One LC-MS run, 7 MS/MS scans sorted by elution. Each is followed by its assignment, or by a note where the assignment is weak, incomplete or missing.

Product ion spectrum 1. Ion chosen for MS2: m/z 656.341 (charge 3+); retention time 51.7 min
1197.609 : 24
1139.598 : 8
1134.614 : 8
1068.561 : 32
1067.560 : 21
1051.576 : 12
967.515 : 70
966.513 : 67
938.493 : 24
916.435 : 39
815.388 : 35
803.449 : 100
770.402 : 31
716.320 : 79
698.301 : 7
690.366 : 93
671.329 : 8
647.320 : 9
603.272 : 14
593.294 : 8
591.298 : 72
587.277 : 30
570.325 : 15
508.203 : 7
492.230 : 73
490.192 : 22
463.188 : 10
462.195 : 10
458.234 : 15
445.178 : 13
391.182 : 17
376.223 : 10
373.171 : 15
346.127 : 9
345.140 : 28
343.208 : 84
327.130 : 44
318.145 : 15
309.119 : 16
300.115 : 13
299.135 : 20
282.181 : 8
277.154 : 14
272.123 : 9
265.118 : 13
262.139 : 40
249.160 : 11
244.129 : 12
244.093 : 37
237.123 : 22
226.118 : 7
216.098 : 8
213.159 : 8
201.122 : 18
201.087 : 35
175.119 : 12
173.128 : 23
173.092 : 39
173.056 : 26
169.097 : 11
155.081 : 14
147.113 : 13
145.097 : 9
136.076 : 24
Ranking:
* AEAGVDKVPAITVEEDPAR, 0.99
Bonds covered: 12 of 18
Protein's organism: Ectocarpus siliculosus
Neutral mass: 1966.001 Da
Residues the ladder does not order: A1-E2, G4-K7, P9-A10, P17-A18
Fragment ions:
1197.609 : 24 [y11+]
1139.598 : 8 [?]
1134.614 : 8 [b12-H2O+]
1068.561 : 32 [?]
1067.560 : 21 [?]
1051.576 : 12 [b11+]
967.515 : 70 [?]
966.513 : 67 [?]
938.493 : 24 [b10+]
916.435 : 39 [y8+]
815.388 : 35 [y7+]
803.449 : 100 [?]
770.402 : 31 [b8+]
716.320 : 79 [y6+]
698.301 : 7 [?]
690.366 : 93 [?]
671.329 : 8 [b7+]
647.320 : 9 [?]
603.272 : 14 [?]
593.294 : 8 [?]
591.298 : 72 [?]
587.277 : 30 [y5+]
570.325 : 15 [?]
508.203 : 7 [?]
492.230 : 73 [?]
490.192 : 22 [?]
463.188 : 10 [?]
462.195 : 10 [?]
458.234 : 15 [y4+]
445.178 : 13 [?]
391.182 : 17 [?]
376.223 : 10 [?]
373.171 : 15 [?]
346.127 : 9 [?]
345.140 : 28 [?]
343.208 : 84 [y3+]
327.130 : 44 [?]
318.145 : 15 [?]
309.119 : 16 [?]
300.115 : 13 [?]
299.135 : 20 [?]
282.181 : 8 [internal-PAI]
277.154 : 14 [?]
272.123 : 9 [b3+]
265.118 : 13 [?]
262.139 : 40 [?]
249.160 : 11 [?]
244.129 : 12 [a3+]
244.093 : 37 [?]
237.123 : 22 [?]
226.118 : 7 [?]
216.098 : 8 [?]
213.159 : 8 [?]
201.122 : 18 [?]
201.087 : 35 [b2+]
175.119 : 12 [y1+]
173.128 : 23 [?]
173.092 : 39 [a2+]
173.056 : 26 [?]
169.097 : 11 [?]
155.081 : 14 [?]
147.113 : 13 [?]
145.097 : 9 [?]
136.076 : 24 [?]
Probable second peptide in the scan: GDATYLVVTEDK, 2+, precursor 655.83. Ions: y1+ 147.113, b2+ 173.056, b3+ 244.093, y2+ 262.139, b4+ 345.140, y3+ 391.182, y4+ 492.230, b5+ 508.203, y5+ 591.298, y6+ 690.366, y7+ 803.449, y8+ 966.513, y9+ 1067.560

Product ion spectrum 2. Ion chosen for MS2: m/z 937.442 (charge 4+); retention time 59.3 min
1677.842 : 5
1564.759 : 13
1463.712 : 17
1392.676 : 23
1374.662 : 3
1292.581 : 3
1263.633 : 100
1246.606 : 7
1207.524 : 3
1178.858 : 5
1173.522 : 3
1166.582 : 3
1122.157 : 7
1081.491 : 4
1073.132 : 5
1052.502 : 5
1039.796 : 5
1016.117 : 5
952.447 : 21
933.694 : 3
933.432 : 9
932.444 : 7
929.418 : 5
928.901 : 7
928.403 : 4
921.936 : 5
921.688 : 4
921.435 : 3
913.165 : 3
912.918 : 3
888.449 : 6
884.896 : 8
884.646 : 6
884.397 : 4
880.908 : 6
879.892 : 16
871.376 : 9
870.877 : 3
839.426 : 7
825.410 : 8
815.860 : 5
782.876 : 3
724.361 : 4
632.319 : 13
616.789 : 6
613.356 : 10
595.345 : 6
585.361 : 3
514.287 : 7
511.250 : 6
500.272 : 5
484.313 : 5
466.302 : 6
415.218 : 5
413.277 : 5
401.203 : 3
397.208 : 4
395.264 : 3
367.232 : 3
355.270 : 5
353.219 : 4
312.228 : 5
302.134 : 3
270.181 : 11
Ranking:
* VLGLFTASHLSYDHDRLSEGENSHEPSIM[+15.9949]EMTK, 0.35
* VLGLFTASHLSYDHDRLSEGENSHEPSIMEM[+15.9949]TK, 0.25
Neutral mass: 3745.739 Da
Fragment ions under the best match:
1677.842 : 5 [?]
1564.759 : 13 [?]
1463.712 : 17 [?]
1392.676 : 23 [?]
1374.662 : 3 [?]
1292.581 : 3 [?]
1263.633 : 100 [?]
1246.606 : 7 [?]
1207.524 : 3 [?]
1178.858 : 5 [y31+++]
1173.522 : 3 [?]
1166.582 : 3 [?]
1122.157 : 7 [y29+++]
1081.491 : 4 [y9+]
1073.132 : 5 [y28+++]
1052.502 : 5 [?]
1039.796 : 5 [?]
1016.117 : 5 [?]
952.447 : 21 [y8+]
933.694 : 3 [?]
933.432 : 9 [?]
932.444 : 7 [b25+++]
929.418 : 5 [?]
928.901 : 7 [?]
928.403 : 4 [?]
921.936 : 5 [parent-CH4SO++++ iso2]
921.688 : 4 [parent-CH4SO++++ iso1]
921.435 : 3 [parent-CH4SO++++]
913.165 : 3 [?]
912.918 : 3 [?]
888.449 : 6 [y8-CH4SO+]
884.896 : 8 [y31++++ iso2]
884.646 : 6 [y31++++ iso1]
884.397 : 4 [y31++++]
880.908 : 6 [?]
879.892 : 16 [?]
871.376 : 9 [?]
870.877 : 3 [?]
839.426 : 7 [?]
825.410 : 8 [?]
815.860 : 5 [?]
782.876 : 3 [?]
724.361 : 4 [?]
632.319 : 13 [?]
616.789 : 6 [?]
613.356 : 10 [?]
595.345 : 6 [?]
585.361 : 3 [?]
514.287 : 7 [?]
511.250 : 6 [?]
500.272 : 5 [?]
484.313 : 5 [?]
466.302 : 6 [?]
415.218 : 5 [?]
413.277 : 5 [?]
401.203 : 3 [?]
397.208 : 4 [?]
395.264 : 3 [?]
367.232 : 3 [?]
355.270 : 5 [?]
353.219 : 4 [?]
312.228 : 5 [?]
302.134 : 3 [?]
270.181 : 11 [b3+]

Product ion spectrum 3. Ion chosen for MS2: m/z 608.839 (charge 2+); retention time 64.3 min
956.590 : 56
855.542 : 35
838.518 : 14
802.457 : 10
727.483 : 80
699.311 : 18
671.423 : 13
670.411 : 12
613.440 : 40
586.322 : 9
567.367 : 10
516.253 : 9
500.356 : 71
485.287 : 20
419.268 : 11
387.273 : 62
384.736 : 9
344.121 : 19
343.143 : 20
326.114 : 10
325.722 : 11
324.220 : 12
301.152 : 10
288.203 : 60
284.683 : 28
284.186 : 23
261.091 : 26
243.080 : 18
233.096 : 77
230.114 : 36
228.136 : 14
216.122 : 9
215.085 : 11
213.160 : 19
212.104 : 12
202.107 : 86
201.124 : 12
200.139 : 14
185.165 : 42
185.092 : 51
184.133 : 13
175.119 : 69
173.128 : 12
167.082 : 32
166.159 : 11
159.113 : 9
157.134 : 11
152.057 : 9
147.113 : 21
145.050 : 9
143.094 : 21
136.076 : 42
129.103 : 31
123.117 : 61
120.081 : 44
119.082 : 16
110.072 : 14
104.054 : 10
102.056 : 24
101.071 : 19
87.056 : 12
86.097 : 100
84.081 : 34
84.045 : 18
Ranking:
* EMTQNLLVLR, 0.99
Bonds covered: 8 of 9
Protein's organism: Ectocarpus siliculosus
Neutral mass: 1215.663 Da
Residues the ladder does not order: E1-M2
Fragment ions:
956.590 : 56 [y8+]
855.542 : 35 [y7+]
838.518 : 14 [y7-NH3+]
802.457 : 10 [?]
727.483 : 80 [y6+]
699.311 : 18 [b6-H2O+]
671.423 : 13 [?]
670.411 : 12 [?]
613.440 : 40 [y5+]
586.322 : 9 [?]
567.367 : 10 [?]
516.253 : 9 [?]
500.356 : 71 [y4+]
485.287 : 20 [?]
419.268 : 11 [?]
387.273 : 62 [y3+]
384.736 : 9 [?]
344.121 : 19 [?]
343.143 : 20 [?]
326.114 : 10 [?]
325.722 : 11 [?]
324.220 : 12 [?]
301.152 : 10 [?]
288.203 : 60 [y2+]
284.683 : 28 [?]
284.186 : 23 [?]
261.091 : 26 [b2+]
243.080 : 18 [b2-H2O+]
233.096 : 77 [a2+]
230.114 : 36 [internal-TQ]
228.136 : 14 [internal-NL]
216.122 : 9 [?]
215.085 : 11 [?]
213.160 : 19 [internal-LV]
212.104 : 12 [internal-TQ-H2O]
202.107 : 86 [?]
201.124 : 12 [?]
200.139 : 14 [internal-NL-CO]
185.165 : 42 [internal-LV-CO]
185.092 : 51 [?]
184.133 : 13 [?]
175.119 : 69 [y1+]
173.128 : 12 [?]
167.082 : 32 [?]
166.159 : 11 [?]
159.113 : 9 [?]
157.134 : 11 [?]
152.057 : 9 [?]
147.113 : 21 [?]
145.050 : 9 [?]
143.094 : 21 [?]
136.076 : 42 [?]
129.103 : 31 [?]
123.117 : 61 [?]
120.081 : 44 [?]
119.082 : 16 [?]
110.072 : 14 [?]
104.054 : 10 [immonium M]
102.056 : 24 [a1+]
101.071 : 19 [immonium Q]
87.056 : 12 [immonium N]
86.097 : 100 [immonium L/I]
84.081 : 34 [?]
84.045 : 18 [immonium E-H2O]

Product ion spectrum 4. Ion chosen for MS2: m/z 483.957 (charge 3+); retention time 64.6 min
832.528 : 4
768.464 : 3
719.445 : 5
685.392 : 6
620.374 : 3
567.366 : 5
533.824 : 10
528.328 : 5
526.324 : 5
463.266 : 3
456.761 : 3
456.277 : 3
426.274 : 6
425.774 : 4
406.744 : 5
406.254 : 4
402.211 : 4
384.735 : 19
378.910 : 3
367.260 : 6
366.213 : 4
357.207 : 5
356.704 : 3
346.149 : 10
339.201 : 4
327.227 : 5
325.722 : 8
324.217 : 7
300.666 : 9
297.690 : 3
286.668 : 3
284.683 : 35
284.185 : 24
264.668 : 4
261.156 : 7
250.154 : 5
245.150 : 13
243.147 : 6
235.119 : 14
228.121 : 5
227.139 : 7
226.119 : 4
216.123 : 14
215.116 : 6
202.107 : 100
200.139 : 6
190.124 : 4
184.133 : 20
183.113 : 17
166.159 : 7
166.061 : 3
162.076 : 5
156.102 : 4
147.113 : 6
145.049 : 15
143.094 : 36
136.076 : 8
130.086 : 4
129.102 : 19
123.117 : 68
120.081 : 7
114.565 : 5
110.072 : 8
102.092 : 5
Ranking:
* QVGVPHIVVFLNK, 0.90
Bonds covered: 6 of 12
Protein's organism: Ectocarpus siliculosus
Neutral mass: 1448.849 Da
Residues the ladder does not order: Q1-V4, P5-H6, V9-L11
Fragment ions:
832.528 : 4 [y7+]
768.464 : 3 [?]
719.445 : 5 [y6+]
685.392 : 6 [?]
620.374 : 3 [y5+]
567.366 : 5 [?]
533.824 : 10 [y9++]
528.328 : 5 [?]
526.324 : 5 [?]
463.266 : 3 [b5-H2O+]
456.761 : 3 [?]
456.277 : 3 [b9-H2O++]
426.274 : 6 [?]
425.774 : 4 [?]
406.744 : 5 [b8-H2O++]
406.254 : 4 [?]
402.211 : 4 [?]
384.735 : 19 [?]
378.910 : 3 [?]
367.260 : 6 [?]
366.213 : 4 [b7++]
357.207 : 5 [?]
356.704 : 3 [?]
346.149 : 10 [?]
339.201 : 4 [?]
327.227 : 5 [?]
325.722 : 8 [?]
324.217 : 7 [?]
300.666 : 9 [b6-H2O++]
297.690 : 3 [?]
286.668 : 3 [?]
284.683 : 35 [?]
284.185 : 24 [?]
264.668 : 4 [?]
261.156 : 7 [y2+]
250.154 : 5 [?]
245.150 : 13 [?]
243.147 : 6 [y2-H2O+]
235.119 : 14 [?]
228.121 : 5 [?]
227.139 : 7 [?]
226.119 : 4 [?]
216.123 : 14 [?]
215.116 : 6 [?]
202.107 : 100 [?]
200.139 : 6 [a2+]
190.124 : 4 [?]
184.133 : 20 [?]
183.113 : 17 [?]
166.159 : 7 [?]
166.061 : 3 [?]
162.076 : 5 [?]
156.102 : 4 [?]
147.113 : 6 [y1+]
145.049 : 15 [?]
143.094 : 36 [?]
136.076 : 8 [?]
130.086 : 4 [y1-NH3+]
129.102 : 19 [y1-H2O+]
123.117 : 68 [?]
120.081 : 7 [immonium F]
114.565 : 5 [?]
110.072 : 8 [immonium H]
102.092 : 5 [?]

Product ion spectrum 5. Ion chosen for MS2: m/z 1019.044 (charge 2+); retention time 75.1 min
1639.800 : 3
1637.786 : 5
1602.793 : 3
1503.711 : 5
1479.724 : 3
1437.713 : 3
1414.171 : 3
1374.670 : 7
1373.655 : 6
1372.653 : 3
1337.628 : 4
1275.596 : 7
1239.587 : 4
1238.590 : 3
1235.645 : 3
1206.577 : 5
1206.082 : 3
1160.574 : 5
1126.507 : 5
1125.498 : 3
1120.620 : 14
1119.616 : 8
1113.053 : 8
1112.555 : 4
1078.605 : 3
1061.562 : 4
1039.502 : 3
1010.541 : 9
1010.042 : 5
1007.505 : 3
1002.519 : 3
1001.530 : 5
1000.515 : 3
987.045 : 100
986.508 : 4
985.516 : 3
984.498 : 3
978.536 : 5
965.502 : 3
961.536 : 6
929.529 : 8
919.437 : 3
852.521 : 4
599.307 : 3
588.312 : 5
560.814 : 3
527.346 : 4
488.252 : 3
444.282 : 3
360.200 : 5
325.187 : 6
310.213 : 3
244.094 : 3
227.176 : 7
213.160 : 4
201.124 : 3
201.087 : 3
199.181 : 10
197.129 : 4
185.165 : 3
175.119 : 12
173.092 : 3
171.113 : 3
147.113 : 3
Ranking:
* DLNSLVGM[+15.9949]LPEPVERPVR, 0.90
Bonds covered: 5 of 17
Protein's organism: Ectocarpus siliculosus
Neutral mass: 2036.073 Da
Residues the ladder does not order: L2-L9, P10-E11, P12-E14, R15-V17
Fragment ions:
1639.800 : 3 [?]
1637.786 : 5 [?]
1602.793 : 3 [?]
1503.711 : 5 [?]
1479.724 : 3 [?]
1437.713 : 3 [?]
1414.171 : 3 [?]
1374.670 : 7 [?]
1373.655 : 6 [?]
1372.653 : 3 [?]
1337.628 : 4 [?]
1275.596 : 7 [?]
1239.587 : 4 [?]
1238.590 : 3 [?]
1235.645 : 3 [?]
1206.577 : 5 [?]
1206.082 : 3 [?]
1160.574 : 5 [?]
1126.507 : 5 [?]
1125.498 : 3 [?]
1120.620 : 14 [?]
1119.616 : 8 [?]
1113.053 : 8 [?]
1112.555 : 4 [?]
1078.605 : 3 [y9+]
1061.562 : 4 [y9-NH3+]
1039.502 : 3 [b10-NH3+]
1010.541 : 9 [parent-NH3++]
1010.042 : 5 [parent-H2O++]
1007.505 : 3 [?]
1002.519 : 3 [?]
1001.530 : 5 [?]
1000.515 : 3 [?]
987.045 : 100 [parent-CH4SO++]
986.508 : 4 [?]
985.516 : 3 [?]
984.498 : 3 [?]
978.536 : 5 [?]
965.502 : 3 [?]
961.536 : 6 [y17++]
929.529 : 8 [?]
919.437 : 3 [?]
852.521 : 4 [y7+]
599.307 : 3 [?]
588.312 : 5 [?]
560.814 : 3 [?]
527.346 : 4 [y4+]
488.252 : 3 [?]
444.282 : 3 [?]
360.200 : 5 [?]
325.187 : 6 [?]
310.213 : 3 [?]
244.094 : 3 [?]
227.176 : 7 [?]
213.160 : 4 [?]
201.124 : 3 [a2+]
201.087 : 3 [?]
199.181 : 10 [?]
197.129 : 4 [?]
185.165 : 3 [?]
175.119 : 12 [y1+]
173.092 : 3 [?]
171.113 : 3 [?]
147.113 : 3 [?]

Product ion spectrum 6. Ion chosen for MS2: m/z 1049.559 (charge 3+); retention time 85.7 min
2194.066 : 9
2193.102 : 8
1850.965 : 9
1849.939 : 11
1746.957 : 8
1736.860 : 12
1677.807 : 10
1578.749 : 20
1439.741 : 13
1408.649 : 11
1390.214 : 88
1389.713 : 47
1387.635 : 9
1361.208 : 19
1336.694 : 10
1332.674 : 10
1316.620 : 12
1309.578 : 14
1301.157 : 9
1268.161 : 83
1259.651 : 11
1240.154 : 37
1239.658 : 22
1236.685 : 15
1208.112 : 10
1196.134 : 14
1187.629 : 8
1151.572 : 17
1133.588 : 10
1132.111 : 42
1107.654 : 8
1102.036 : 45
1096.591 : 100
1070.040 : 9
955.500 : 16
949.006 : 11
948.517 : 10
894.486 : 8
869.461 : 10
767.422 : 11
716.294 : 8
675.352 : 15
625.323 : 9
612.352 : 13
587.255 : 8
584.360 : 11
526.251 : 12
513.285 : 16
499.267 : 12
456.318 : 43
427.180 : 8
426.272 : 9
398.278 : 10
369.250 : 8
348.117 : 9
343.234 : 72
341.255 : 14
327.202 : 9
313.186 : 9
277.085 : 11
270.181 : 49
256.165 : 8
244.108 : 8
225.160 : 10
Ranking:
* IGVVGWGSQAPAQAQNIRDSLEAAGVDIPVK, 0.90
Bonds covered: 11 of 30
Protein's organism: Ectocarpus siliculosus
Neutral mass: 3145.655 Da
Residues the ladder does not order: I1-V3, P11-Q13, A14-D27, P29-K31
Fragment ions:
2194.066 : 9 [?]
2193.102 : 8 [?]
1850.965 : 9 [?]
1849.939 : 11 [?]
1746.957 : 8 [?]
1736.860 : 12 [?]
1677.807 : 10 [?]
1578.749 : 20 [?]
1439.741 : 13 [?]
1408.649 : 11 [?]
1390.214 : 88 [y27++ iso1]
1389.713 : 47 [y27++]
1387.635 : 9 [?]
1361.208 : 19 [y26++]
1336.694 : 10 [?]
1332.674 : 10 [?]
1316.620 : 12 [?]
1309.578 : 14 [?]
1301.157 : 9 [?]
1268.161 : 83 [y25++]
1259.651 : 11 [y25-NH3++]
1240.154 : 37 [y24++ iso1]
1239.658 : 22 [y24++]
1236.685 : 15 [?]
1208.112 : 10 [?]
1196.134 : 14 [y23++]
1187.629 : 8 [y23-NH3++]
1151.572 : 17 [?]
1133.588 : 10 [?]
1132.111 : 42 [y22++]
1107.654 : 8 [?]
1102.036 : 45 [?]
1096.591 : 100 [y21++]
1070.040 : 9 [?]
955.500 : 16 [b10+]
949.006 : 11 [?]
948.517 : 10 [y18++]
894.486 : 8 [?]
869.461 : 10 [?]
767.422 : 11 [?]
716.294 : 8 [?]
675.352 : 15 [?]
625.323 : 9 [?]
612.352 : 13 [b6+]
587.255 : 8 [?]
584.360 : 11 [a6+]
526.251 : 12 [?]
513.285 : 16 [?]
499.267 : 12 [internal-NIRD]
456.318 : 43 [y4+]
427.180 : 8 [?]
426.272 : 9 [b5+]
398.278 : 10 [a5+]
369.250 : 8 [b4+]
348.117 : 9 [?]
343.234 : 72 [y3+]
341.255 : 14 [a4+]
327.202 : 9 [y6-NH3++]
313.186 : 9 [internal-GVVG]
277.085 : 11 [?]
270.181 : 49 [b3+]
256.165 : 8 [internal-GVV]
244.108 : 8 [internal-GW]
225.160 : 10 [?]

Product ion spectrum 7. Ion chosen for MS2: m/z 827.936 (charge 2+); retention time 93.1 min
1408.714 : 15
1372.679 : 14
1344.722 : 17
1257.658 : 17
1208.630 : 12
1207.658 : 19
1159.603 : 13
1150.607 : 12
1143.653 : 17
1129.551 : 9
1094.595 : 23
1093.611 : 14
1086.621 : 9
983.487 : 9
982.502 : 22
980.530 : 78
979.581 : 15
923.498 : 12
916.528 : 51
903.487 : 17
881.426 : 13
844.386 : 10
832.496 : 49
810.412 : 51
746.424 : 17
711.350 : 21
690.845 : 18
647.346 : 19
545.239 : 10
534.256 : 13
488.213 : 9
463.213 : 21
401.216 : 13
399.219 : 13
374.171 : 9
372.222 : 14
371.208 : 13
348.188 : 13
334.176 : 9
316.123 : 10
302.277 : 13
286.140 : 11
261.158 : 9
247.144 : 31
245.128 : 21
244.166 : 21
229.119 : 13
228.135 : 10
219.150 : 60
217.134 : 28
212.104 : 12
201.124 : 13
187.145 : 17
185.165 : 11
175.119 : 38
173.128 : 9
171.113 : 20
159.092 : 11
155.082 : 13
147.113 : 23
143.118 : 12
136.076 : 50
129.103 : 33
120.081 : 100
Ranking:
* VFSNGGIGIVEM[+15.9949]LFR, 0.99
Bonds covered: 10 of 14
Protein's organism: Ectocarpus siliculosus
Neutral mass: 1653.857 Da
Residues the ladder does not order: V1-F2, E11-F14
Fragment ions:
1408.714 : 15 [y13+]
1372.679 : 14 [?]
1344.722 : 17 [y13-CH4SO+]
1257.658 : 17 [?]
1208.630 : 12 [?]
1207.658 : 19 [y11+]
1159.603 : 13 [?]
1150.607 : 12 [y10+]
1143.653 : 17 [y11-CH4SO+]
1129.551 : 9 [?]
1094.595 : 23 [?]
1093.611 : 14 [y9+]
1086.621 : 9 [?]
983.487 : 9 [?]
982.502 : 22 [?]
980.530 : 78 [y8+]
979.581 : 15 [?]
923.498 : 12 [y7+]
916.528 : 51 [y8-CH4SO+]
903.487 : 17 [?]
881.426 : 13 [?]
844.386 : 10 [?]
832.496 : 49 [?]
810.412 : 51 [y6+]
746.424 : 17 [y6-CH4SO+]
711.350 : 21 [y5+]
690.845 : 18 [?]
647.346 : 19 [?]
545.239 : 10 [b6-NH3+]
534.256 : 13 [?]
488.213 : 9 [b5-NH3+]
463.213 : 21 [?]
401.216 : 13 [?]
399.219 : 13 [?]
374.171 : 9 [?]
372.222 : 14 [?]
371.208 : 13 [?]
348.188 : 13 [?]
334.176 : 9 [b3+]
316.123 : 10 [internal-SNGG]
302.277 : 13 [?]
286.140 : 11 [?]
261.158 : 9 [?]
247.144 : 31 [b2+]
245.128 : 21 [?]
244.166 : 21 [?]
229.119 : 13 [?]
228.135 : 10 [internal-GGI]
219.150 : 60 [a2+]
217.134 : 28 [?]
212.104 : 12 [?]
201.124 : 13 [?]
187.145 : 17 [?]
185.165 : 11 [?]
175.119 : 38 [y1+]
173.128 : 9 [?]
171.113 : 20 [?]
159.092 : 11 [?]
155.082 : 13 [?]
147.113 : 23 [?]
143.118 : 12 [?]
136.076 : 50 [?]
129.103 : 33 [?]
120.081 : 100 [immonium F]

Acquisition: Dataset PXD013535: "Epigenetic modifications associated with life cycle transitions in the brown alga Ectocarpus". Origin (species): Ectocarpus siliculosus. Histones acid-extracted from isolated nuclei, TCA-precipitated, separated on 14% SDS-PAGE; bands excised and digested with trypsin/LysC (or chymotrypsin, ArgC, elastase); nanoLC-MS/MS on Q Exactive HF-X or TripleTOF 6600, Mascot search. Sample details: strain: Ec32; material: histones from isolated nuclei; extract: acid-extracted histones, SDS-PAGE gel band, protease digest. Protein cleavage by trypsin. Which instrument and fragmentation? Q Exactive HF-X and HCD.